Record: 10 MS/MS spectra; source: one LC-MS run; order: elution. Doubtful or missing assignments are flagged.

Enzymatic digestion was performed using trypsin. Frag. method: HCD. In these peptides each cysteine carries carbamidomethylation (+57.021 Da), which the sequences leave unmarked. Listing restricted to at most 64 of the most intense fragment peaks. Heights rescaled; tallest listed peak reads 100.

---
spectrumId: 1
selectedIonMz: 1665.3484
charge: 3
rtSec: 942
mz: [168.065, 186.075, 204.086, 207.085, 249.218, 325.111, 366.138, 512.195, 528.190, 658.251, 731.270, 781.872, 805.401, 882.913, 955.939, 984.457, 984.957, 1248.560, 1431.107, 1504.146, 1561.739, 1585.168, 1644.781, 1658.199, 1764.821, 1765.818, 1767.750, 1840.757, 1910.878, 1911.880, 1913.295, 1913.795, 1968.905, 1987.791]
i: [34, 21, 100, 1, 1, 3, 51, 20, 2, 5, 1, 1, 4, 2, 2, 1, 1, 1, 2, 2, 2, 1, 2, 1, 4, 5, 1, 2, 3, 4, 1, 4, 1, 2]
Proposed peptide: no peptide assigned

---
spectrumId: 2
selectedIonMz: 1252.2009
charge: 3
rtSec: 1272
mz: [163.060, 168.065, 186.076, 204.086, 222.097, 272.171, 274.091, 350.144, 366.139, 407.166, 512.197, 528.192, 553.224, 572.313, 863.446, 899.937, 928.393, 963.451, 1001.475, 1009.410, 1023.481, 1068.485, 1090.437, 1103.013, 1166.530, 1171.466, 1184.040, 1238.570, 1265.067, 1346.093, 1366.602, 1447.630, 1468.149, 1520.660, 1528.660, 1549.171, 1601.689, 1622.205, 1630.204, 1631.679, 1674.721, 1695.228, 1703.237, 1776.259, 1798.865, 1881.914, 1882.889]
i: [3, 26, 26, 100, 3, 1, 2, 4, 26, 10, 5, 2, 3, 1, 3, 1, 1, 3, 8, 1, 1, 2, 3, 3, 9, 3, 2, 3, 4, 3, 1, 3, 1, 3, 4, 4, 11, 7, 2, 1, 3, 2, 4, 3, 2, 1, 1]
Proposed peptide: AIYNVSQCPGHQATPR, glycosylated (about 1956 Da of glycan, composition uncertain)
ID confidence: strong
Fragment ions: y2 at 272.171 | y5 at 572.313 | y8 at 863.446 | y9 at 1023.481 | y11 at 1238.570 | HexNAc-2H2O oxonium at 168.065 | HexNAc-H2O oxonium at 186.076 | HexNAc oxonium at 204.086 | HexHexNAc oxonium at 366.139 | HexHexNAcFuc oxonium at 512.197 | Hex2HexNAc oxonium at 528.192 | Y0^2 at 899.937 | Y1^2 at 1001.475 | Y2^2 at 1103.013 | Y3^2 at 1184.040 | Y4^2 at 1265.067 | Y5^2 at 1346.093 | Y0 at 1798.865

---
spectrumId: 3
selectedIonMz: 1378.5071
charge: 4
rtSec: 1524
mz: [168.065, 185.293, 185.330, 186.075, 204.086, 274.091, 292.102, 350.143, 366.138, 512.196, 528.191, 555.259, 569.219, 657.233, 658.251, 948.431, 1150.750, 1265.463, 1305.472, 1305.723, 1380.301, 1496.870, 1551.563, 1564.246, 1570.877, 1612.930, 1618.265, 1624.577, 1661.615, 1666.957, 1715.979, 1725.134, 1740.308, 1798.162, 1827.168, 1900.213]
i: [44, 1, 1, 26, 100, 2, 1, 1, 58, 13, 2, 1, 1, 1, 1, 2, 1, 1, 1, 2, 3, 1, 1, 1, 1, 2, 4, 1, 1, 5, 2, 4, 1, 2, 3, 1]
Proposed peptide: no peptide assigned

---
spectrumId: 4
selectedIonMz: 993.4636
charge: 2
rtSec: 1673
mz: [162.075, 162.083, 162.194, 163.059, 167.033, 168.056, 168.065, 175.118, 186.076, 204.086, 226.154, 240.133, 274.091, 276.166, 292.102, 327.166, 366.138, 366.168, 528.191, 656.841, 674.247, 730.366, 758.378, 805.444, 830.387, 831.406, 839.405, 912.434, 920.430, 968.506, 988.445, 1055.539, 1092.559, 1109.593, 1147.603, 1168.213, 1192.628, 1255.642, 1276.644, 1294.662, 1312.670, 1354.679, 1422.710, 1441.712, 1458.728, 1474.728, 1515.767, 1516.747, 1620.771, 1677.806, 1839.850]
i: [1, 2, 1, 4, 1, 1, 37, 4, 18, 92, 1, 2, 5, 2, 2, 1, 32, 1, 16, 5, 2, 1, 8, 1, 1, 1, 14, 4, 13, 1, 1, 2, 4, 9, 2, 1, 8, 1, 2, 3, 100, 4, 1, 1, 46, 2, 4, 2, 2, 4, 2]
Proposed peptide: GSLSYLNVTR with an N-glycan of about 876 Da, composition not settled
ID confidence: strong
Fragment ions: y1 at 175.118 | y2 at 276.166 | b3-18 at 240.133 | b4-18 at 327.166 | HexNAc-2H2O oxonium at 168.065 | HexNAc-H2O oxonium at 186.076 | HexNAc oxonium at 204.086 | HexHexNAc oxonium at 366.138 | Hex2HexNAc oxonium at 528.191 | Y1^2 at 656.841 | Y2^2 at 758.378 | Y2+Fuc^2 at 831.406 | Y3^2 at 839.405 | Y4^2 at 920.430 | Y0 at 1109.593 | Y1 at 1312.670 | Y1+Fuc at 1458.728 | Y2 at 1515.767 | Y3 at 1677.806 | Y4 at 1839.850

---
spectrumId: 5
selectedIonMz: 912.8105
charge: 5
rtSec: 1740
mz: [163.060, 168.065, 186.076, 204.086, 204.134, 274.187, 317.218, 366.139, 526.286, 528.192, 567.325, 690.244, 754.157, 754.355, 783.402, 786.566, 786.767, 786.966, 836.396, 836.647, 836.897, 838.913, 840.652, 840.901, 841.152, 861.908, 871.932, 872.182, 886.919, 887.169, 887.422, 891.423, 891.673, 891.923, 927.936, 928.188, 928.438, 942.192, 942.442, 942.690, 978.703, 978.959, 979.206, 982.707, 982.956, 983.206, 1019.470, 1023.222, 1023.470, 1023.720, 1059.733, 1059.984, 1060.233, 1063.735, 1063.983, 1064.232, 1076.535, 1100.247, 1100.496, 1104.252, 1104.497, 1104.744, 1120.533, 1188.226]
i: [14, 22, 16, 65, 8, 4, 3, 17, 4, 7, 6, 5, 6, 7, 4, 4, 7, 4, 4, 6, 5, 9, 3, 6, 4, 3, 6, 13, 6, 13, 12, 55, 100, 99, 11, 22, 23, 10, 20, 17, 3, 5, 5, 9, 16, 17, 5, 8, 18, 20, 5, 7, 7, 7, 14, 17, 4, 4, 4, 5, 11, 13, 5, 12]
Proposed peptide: VVRPDSELGERPPEDN(HexNAc2Hex4Fuc1)QSFQYDHEAFLGK
ID confidence: strong
Monoisotopic mass: 4559.0134 Da; Bond coverage: 5 of 28; Residues the ladder does not order: V1-D5, S6-E7, L8-D15, N16-F26, G28-K29
Fragment ions: y2 at 204.134 | y3 at 317.218 | b5 at 567.325 | b7 at 783.402 | b15^2 at 838.913 | b16-17^2 at 887.422 | HexNAc-2H2O oxonium at 168.065 | HexNAc-H2O oxonium at 186.076 | HexNAc oxonium at 204.086 | HexHexNAc oxonium at 366.139 | Hex2HexNAc oxonium at 528.192 | Y0^4 at 840.652 | Y1^4 at 891.423 | Y1+Fuc^4 at 927.936 | Y2^4 at 942.192 | Y2+Fuc^4 at 978.703 | Y3^4 at 982.707 | Y4^4 at 1023.222 | Y5^4 at 1063.735 | Y0^3 at 1120.533 | Y1^3 at 1188.226 | Y0^4 iso1 at 840.901 | Y0^4 iso2 at 841.152 | Y1^4 iso1 at 891.673 | Y1^4 iso2 at 891.923 | Y1+Fuc^4 iso1 at 928.188 | Y1+Fuc^4 iso2 at 928.438 | Y2^4 iso1 at 942.442 | Y2^4 iso2 at 942.690 | Y2+Fuc^4 iso1 at 978.959 | Y2+Fuc^4 iso2 at 979.206 | Y3^4 iso1 at 982.956 | Y3^4 iso2 at 983.206 | Y4^4 iso1 at 1023.470 | Y4^4 iso2 at 1023.720 | Y5^4 iso1 at 1063.983 | Y5^4 iso2 at 1064.232

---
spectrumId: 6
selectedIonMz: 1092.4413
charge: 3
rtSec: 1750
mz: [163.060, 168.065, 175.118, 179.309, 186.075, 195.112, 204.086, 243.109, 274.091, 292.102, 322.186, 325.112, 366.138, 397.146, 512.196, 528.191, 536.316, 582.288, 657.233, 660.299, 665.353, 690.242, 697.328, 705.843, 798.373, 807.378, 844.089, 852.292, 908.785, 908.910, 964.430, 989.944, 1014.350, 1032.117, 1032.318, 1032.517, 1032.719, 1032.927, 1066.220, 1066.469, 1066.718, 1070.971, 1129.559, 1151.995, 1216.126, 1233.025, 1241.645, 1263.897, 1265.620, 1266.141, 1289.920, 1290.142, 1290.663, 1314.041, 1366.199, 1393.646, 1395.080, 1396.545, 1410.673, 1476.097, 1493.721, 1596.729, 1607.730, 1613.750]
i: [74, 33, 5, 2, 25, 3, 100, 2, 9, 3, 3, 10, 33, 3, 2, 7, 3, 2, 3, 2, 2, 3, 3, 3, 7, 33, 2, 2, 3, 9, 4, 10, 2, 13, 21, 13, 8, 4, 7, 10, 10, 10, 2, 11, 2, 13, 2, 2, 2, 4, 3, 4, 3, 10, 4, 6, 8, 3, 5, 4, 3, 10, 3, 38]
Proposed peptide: QNNGAFNETLFR carrying about 1865 Da of N-glycan of unsettled composition
ID confidence: strong
Fragment ions: y1 at 175.118 | y2 at 322.186 | y4 at 536.316 | y5 at 665.353 | b2 at 243.109 | b4-17 at 397.146 | HexNAc-2H2O oxonium at 168.065 | HexNAc-H2O oxonium at 186.075 | HexNAc oxonium at 204.086 | HexHexNAc oxonium at 366.138 | Hex2HexNAc oxonium at 528.191 | Y3^3 at 660.299 | Y0^2 at 705.843 | Y1^2 at 807.378 | Y2^2 at 908.910 | Y3^2 at 989.944 | Y4^2 at 1070.971 | Y5^2 at 1151.995 | Y0 at 1410.673 | Y1 at 1613.750

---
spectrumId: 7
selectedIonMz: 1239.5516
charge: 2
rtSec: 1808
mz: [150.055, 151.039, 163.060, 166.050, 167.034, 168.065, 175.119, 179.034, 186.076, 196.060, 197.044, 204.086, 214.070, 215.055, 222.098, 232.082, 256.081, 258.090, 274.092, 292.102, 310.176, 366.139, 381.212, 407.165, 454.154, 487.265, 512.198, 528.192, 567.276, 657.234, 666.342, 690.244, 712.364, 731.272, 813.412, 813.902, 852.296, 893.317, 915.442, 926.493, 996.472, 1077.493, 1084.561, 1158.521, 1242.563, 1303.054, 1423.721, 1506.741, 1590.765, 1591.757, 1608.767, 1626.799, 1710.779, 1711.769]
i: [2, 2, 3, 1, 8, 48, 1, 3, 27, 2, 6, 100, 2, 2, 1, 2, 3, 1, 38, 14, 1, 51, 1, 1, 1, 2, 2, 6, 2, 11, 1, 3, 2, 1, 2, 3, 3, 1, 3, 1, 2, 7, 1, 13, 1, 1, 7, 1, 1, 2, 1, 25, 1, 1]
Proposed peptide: AGPNGTLFVADAYK, glycosylated (about 1054 Da of glycan, composition uncertain)
ID confidence: strong
Fragment ions: y2 at 310.176 | y3 at 381.212 | y5 at 567.276 | y6 at 666.342 | y7 at 813.412 | y8 at 926.493 | y10 at 1084.561 | HexNAc-2H2O oxonium at 168.065 | HexNAc-H2O oxonium at 186.076 | HexNAc oxonium at 204.086 | HexHexNAc oxonium at 366.139 | Hex2HexNAc oxonium at 528.192 | Y0^2 at 712.364 | Y1^2 at 813.902 | Y2^2 at 915.442 | Y3^2 at 996.472 | Y4^2 at 1077.493 | Y5^2 at 1158.521 | Y0 at 1423.721 | Y1 at 1626.799

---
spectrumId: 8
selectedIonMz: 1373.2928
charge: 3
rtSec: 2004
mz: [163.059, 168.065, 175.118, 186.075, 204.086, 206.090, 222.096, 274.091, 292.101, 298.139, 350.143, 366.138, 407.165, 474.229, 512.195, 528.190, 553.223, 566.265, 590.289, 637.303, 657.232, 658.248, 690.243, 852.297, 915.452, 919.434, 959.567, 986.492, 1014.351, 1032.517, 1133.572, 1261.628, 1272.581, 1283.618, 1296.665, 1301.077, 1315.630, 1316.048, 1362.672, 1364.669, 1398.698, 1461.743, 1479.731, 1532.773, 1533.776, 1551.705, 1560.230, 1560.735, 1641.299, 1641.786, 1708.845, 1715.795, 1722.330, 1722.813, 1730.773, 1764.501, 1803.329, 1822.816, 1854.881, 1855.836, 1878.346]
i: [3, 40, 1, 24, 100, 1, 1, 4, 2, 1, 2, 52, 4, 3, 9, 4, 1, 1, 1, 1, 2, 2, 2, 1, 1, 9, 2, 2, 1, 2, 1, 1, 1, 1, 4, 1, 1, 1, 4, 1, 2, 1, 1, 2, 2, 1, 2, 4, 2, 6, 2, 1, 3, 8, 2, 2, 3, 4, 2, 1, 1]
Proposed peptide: VNLTTNTIAVTQTLPNAAYNNR carrying about 1728 Da of N-glycan of unsettled composition, taking the precursor as the M+1 isotope peak
ID confidence: strong
Fragment ions: y1 at 175.118 | y4 at 566.265 | y5 at 637.303 | y8 at 919.434 | y9 at 1032.517 | y10 at 1133.572 | y11 at 1261.628 | y12 at 1362.672 | y13 at 1461.743 | y14 at 1532.773 | HexNAc-2H2O oxonium at 168.065 | HexNAc-H2O oxonium at 186.075 | HexNAc oxonium at 204.086 | HexHexNAc oxonium at 366.138 | HexHexNAcFuc oxonium at 512.195 | Hex2HexNAc oxonium at 528.190 | Y3^3 at 986.492 | Y1^2 at 1296.665 | y14 iso1 at 1533.776

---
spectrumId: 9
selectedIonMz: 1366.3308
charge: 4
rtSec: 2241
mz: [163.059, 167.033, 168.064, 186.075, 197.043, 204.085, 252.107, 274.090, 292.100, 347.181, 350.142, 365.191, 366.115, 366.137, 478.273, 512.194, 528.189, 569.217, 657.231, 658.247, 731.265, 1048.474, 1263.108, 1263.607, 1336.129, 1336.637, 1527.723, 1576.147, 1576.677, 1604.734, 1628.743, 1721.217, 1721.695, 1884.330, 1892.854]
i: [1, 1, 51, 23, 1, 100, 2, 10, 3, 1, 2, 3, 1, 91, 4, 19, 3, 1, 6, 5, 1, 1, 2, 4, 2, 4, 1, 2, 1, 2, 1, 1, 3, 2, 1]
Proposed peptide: unknown

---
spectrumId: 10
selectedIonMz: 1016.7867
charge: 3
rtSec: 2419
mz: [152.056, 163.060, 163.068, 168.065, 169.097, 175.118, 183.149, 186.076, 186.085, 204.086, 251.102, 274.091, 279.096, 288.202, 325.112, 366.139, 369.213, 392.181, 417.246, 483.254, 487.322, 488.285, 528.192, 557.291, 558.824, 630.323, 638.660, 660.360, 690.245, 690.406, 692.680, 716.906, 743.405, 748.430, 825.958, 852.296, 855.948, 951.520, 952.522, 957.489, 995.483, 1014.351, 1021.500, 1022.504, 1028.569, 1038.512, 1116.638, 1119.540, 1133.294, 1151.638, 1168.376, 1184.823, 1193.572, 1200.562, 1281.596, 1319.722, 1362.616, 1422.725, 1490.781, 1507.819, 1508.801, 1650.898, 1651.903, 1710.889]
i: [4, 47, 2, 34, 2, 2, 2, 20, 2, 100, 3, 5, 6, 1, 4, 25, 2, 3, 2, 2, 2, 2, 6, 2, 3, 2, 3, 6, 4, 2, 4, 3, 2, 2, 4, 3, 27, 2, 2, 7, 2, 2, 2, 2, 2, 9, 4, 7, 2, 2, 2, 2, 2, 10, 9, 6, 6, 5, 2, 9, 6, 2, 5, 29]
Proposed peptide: YDLPASINFILNK carrying about 1541 Da of N-glycan of unsettled composition
ID confidence: strong
Fragment ions: y4 at 487.322 | y6 at 748.430 | y10 at 1116.638 | y10^2 at 558.824 | b2 at 279.096 | b3 at 392.181 | b9 at 1021.500 | a2 at 251.102 | HexNAc-2H2O oxonium at 168.065 | HexNAc-H2O oxonium at 186.076 | HexNAc oxonium at 204.086 | HexHexNAc oxonium at 366.139 | Hex2HexNAc oxonium at 528.192 | Y2^3 at 638.660 | Y3^3 at 692.680 | Y1^2 at 855.948 | Y2^2 at 957.489 | Y3^2 at 1038.512 | Y4^2 at 1119.540 | Y5^2 at 1200.562 | Y0 at 1507.819 | Y1 at 1710.889 | int PA at 169.097 | int LPAS at 369.213 | int PASIN at 483.254 | int INFI at 488.285 | int PASINF at 630.323 | b9 iso1 at 1022.504